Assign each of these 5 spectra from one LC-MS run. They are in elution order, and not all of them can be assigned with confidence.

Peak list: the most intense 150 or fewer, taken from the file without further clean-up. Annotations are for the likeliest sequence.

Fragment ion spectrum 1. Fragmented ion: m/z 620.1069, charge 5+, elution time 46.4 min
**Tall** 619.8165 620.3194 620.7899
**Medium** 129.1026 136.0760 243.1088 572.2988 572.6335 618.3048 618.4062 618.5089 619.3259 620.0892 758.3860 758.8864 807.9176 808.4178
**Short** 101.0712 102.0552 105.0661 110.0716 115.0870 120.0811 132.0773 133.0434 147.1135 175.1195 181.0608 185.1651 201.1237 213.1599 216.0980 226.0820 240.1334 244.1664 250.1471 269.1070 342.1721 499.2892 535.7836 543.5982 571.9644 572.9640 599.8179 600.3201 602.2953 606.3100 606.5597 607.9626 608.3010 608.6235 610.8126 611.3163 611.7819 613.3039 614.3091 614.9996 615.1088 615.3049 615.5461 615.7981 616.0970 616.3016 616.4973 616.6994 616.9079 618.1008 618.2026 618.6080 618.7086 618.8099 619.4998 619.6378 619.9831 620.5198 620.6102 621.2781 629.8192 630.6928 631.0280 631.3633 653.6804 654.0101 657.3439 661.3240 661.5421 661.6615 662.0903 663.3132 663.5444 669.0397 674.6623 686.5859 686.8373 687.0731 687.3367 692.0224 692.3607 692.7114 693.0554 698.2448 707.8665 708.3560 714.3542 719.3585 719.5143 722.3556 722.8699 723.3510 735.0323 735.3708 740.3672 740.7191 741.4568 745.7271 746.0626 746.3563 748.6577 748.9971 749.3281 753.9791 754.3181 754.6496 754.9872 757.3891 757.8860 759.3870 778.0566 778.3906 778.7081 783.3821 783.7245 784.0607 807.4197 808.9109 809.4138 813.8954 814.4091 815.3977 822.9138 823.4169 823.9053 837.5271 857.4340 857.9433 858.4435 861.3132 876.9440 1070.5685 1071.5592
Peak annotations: no ion series assigned
Likeliest peptide: none found

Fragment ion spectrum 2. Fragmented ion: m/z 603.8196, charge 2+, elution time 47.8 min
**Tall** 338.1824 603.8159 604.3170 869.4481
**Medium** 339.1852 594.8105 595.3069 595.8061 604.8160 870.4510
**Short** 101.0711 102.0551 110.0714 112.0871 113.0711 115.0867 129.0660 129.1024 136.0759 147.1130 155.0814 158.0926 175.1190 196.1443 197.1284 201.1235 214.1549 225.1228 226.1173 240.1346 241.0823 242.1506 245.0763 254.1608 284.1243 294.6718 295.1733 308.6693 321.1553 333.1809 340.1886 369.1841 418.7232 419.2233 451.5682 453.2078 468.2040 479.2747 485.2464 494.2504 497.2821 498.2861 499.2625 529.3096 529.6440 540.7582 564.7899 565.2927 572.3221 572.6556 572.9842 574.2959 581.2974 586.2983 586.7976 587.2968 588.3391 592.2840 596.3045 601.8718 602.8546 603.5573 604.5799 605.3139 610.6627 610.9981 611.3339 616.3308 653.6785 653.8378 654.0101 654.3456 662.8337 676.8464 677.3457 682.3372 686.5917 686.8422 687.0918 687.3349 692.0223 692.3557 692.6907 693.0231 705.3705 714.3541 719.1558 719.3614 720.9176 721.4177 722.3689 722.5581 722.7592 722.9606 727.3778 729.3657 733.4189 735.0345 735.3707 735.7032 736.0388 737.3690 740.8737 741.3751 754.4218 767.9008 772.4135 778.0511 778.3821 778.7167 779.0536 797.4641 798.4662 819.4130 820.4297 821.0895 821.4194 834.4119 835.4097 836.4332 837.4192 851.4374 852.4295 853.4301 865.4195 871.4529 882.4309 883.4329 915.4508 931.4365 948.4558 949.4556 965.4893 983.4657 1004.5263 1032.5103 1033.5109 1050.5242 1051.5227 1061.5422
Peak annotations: 101.0711 is a1 | 102.0551 is Imm-E | 112.0871 is Imm-R-NH3 | 136.0759 is Imm-Y | 158.0926 is y1-NH3 | 175.1190 is y1 | 214.1549 is a2 | 225.1228 is b2-NH3 | 242.1506 is b2 | 321.1553 is y2-NH3 | 338.1824 is y2 | 339.1852 is y2 iso1 | 340.1886 is y2 iso2 | 418.7232 is y6++ | 419.2233 is y6++ iso1 | 453.2078 is y3 | 468.2040 is b4-NH3 | 499.2625 is int(NLRD) | 581.2974 is b5-NH3 | 592.2840 is y4-NH3 | 594.8105 is precursor-H2O++ | 595.3069 is precursor-NH3++ | 595.8061 is precursor-NH3++ iso1 | 596.3045 is precursor-NH3++ iso2 | 603.8159 is precursor++ | 604.3170 is precursor++ iso1 | 604.8160 is precursor++ iso2 | 605.3139 is precursor++ iso3 | 705.3705 is y5-NH3 | 754.4218 is b6 | 819.4130 is y6-NH3 | 836.4332 is y6 | 851.4374 is b7-H2O | 852.4295 is b7-NH3 | 853.4301 is b7-NH3 iso1 | 869.4481 is b7 | 870.4510 is b7 iso1 | 871.4529 is b7 iso2 | 948.4558 is y7-NH3 | 949.4556 is y7-NH3 iso1 | 965.4893 is y7 | 1032.5103 is b8 | 1033.5109 is b8 iso1 | 1061.5422 is y8-NH3
Likeliest peptide: QLENLRDYR
Confidence: 0.95
Lower-ranked matches: none

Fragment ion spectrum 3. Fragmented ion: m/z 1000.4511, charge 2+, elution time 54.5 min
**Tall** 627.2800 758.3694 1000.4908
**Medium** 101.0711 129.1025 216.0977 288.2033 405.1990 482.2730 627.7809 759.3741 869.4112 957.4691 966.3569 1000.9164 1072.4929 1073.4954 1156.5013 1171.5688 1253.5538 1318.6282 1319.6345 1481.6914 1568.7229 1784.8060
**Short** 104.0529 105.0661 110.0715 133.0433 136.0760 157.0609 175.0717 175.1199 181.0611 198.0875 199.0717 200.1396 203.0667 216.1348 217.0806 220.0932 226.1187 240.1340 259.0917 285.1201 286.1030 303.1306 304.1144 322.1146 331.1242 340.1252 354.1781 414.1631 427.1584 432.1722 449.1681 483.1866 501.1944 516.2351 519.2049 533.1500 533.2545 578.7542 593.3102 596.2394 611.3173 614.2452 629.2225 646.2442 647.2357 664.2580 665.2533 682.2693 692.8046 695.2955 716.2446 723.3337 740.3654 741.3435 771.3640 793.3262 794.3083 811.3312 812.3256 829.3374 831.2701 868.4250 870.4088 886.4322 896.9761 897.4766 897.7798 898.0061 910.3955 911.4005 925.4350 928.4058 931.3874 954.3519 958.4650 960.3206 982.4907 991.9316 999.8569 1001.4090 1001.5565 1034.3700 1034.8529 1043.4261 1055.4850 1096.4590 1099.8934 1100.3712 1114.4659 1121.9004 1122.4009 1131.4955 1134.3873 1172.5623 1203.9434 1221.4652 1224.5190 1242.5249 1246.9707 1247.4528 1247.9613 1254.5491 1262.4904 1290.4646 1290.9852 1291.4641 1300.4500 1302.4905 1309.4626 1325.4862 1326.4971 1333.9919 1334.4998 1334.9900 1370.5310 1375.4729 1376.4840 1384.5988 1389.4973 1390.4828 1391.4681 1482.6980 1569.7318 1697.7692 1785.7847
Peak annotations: 101.0711 is Imm-Q | 136.0760 is Imm-Y | 198.0875 is b2-H2O | 199.0717 is b2-NH3 | 216.0977 is b2 | 217.0806 is int(SE) | 226.1187 is int(QP) | 259.0917 is y2-H2O | 285.1201 is b3-H2O | 286.1030 is b3-NH3 | 303.1306 is b3 | 304.1144 is int(SES) | 354.1781 is int(QPQ) | 405.1990 is y3 | 414.1631 is b4-H2O | 432.1722 is b4 | 482.2730 is int(PQQK) | 501.1944 is b5-H2O | 516.2351 is y4-NH3 | 519.2049 is b5 | 533.2545 is y4 | 611.3173 is int(PQQKE) | 664.2580 is b6-H2O | 682.2693 is b6 | 740.3654 is y6-H2O | 741.3435 is y12++ | 758.3694 is y6 | 759.3741 is y6 iso1 | 811.3312 is b7-H2O | 829.3374 is b7 | 868.4250 is y7-H2O | 886.4322 is y7 | 910.3955 is b8-H2O | 911.4005 is b8-H2O iso1 | 928.4058 is b8 | 957.4691 is y8 | 958.4650 is y8 iso1 | 991.9316 is precursor-NH3++ | 1043.4261 is b9 | 1072.4929 is y9 | 1073.4954 is y9 iso1 | 1096.4590 is b10-H2O | 1114.4659 is b10 | 1171.5688 is y10 | 1172.5623 is y10 iso1 | 1224.5190 is b11-H2O | 1242.5249 is b11 | 1318.6282 is y11 | 1319.6345 is y11 iso1 | 1481.6914 is y12 | 1482.6980 is y12 iso1 | 1568.7229 is y13 | 1569.7318 is y13 iso1 | 1697.7692 is y14 | 1784.8060 is y15
Likeliest peptide: SQSESYFVDAQPQQKEE
Confidence: 0.99
Lower-ranked matches: none

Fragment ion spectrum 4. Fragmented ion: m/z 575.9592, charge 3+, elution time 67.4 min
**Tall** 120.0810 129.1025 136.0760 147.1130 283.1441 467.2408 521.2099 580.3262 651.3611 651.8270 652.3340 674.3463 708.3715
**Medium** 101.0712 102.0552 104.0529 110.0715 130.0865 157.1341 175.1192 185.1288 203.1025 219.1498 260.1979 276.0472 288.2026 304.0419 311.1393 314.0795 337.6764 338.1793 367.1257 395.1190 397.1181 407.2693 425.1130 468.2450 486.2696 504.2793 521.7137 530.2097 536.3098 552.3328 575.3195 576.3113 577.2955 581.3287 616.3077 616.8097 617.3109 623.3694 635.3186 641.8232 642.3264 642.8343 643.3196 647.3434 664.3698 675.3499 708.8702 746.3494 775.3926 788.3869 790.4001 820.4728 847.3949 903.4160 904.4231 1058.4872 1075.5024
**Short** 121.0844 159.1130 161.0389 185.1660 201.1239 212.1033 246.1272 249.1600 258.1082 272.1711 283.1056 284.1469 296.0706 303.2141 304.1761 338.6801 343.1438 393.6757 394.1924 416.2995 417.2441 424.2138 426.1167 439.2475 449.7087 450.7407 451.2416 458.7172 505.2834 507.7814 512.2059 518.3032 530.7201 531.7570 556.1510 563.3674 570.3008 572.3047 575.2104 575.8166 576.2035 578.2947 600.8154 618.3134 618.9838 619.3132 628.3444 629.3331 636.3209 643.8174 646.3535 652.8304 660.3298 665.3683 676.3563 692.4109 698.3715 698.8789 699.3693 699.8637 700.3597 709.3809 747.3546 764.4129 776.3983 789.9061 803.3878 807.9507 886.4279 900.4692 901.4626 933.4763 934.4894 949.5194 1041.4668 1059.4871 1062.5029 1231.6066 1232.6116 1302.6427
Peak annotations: 101.0712 is Imm-Q | 102.0552 is Imm-E | 120.0810 is Imm-F | 121.0844 is Imm-F iso1 | 129.1025 is y1-H2O | 130.0865 is y1-NH3 | 136.0760 is Imm-Y | 147.1130 is y1 | 260.1979 is y2 | 283.1056 is int(GN[Ammonia-loss]Q) | 304.1761 is b2 | 407.2693 is y3 | 439.2475 is a3 | 458.7172 is b8-NH3++ | 467.2408 is b3 | 468.2450 is b3 iso1 | 518.3032 is y4-H2O | 531.7570 is b9++ | 536.3098 is y4 | 552.3328 is a4 | 580.3262 is b4 | 581.3287 is b4 iso1 | 623.3694 is a5 | 646.3535 is y5-H2O | 647.3434 is y5-NH3 | 651.3611 is b5 | 664.3698 is y5 | 665.3683 is y5 iso1 | 775.3926 is y6-H2O | 776.3983 is y6-H2O iso1 | 1058.4872 is y9-NH3 | 1059.4871 is y9-NH3 iso1 | 1062.5029 is b9 | 1075.5024 is y9
Likeliest peptide: RFYLAGN[Ammonia-loss]QEQEFLK
Confidence: 0.65
Lower-ranked matches: RFYLAGNQ[Ammonia-loss]EQEFLK (0.10); none of these (0.25)
The doubt is over which residue is modified.

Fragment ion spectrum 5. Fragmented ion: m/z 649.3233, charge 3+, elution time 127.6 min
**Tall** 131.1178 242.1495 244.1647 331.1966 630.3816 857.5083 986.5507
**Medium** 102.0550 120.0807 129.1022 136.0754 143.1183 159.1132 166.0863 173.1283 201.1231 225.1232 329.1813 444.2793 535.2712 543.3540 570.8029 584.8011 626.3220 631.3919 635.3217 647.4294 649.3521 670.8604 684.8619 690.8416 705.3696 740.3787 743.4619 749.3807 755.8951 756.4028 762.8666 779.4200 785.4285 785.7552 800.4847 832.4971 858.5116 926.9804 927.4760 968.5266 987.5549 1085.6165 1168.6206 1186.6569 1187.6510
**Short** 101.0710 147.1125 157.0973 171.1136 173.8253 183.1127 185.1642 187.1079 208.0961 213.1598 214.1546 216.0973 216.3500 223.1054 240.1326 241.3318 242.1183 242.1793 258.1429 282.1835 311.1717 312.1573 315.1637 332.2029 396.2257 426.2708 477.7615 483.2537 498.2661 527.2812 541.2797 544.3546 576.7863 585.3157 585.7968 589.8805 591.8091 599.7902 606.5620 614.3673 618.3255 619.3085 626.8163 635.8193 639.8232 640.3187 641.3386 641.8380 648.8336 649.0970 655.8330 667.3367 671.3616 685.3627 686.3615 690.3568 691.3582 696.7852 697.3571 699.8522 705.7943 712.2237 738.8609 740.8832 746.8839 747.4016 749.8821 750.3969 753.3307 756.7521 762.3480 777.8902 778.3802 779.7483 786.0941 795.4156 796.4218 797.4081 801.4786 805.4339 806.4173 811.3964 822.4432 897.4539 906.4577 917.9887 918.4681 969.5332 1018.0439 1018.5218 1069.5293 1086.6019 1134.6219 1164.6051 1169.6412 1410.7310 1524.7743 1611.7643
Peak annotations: no ion series assigned
Likeliest peptide: not identified

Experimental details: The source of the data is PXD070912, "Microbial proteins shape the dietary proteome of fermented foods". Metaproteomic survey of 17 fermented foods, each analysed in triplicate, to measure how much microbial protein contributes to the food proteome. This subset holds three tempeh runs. Experimental condition: material: tempeh; extract: SDS lysate, S-Trap tryptic peptides. Protein digestion was performed with trypsin. MS2 spectra: HCD, acquired on Orbitrap Exploris 480.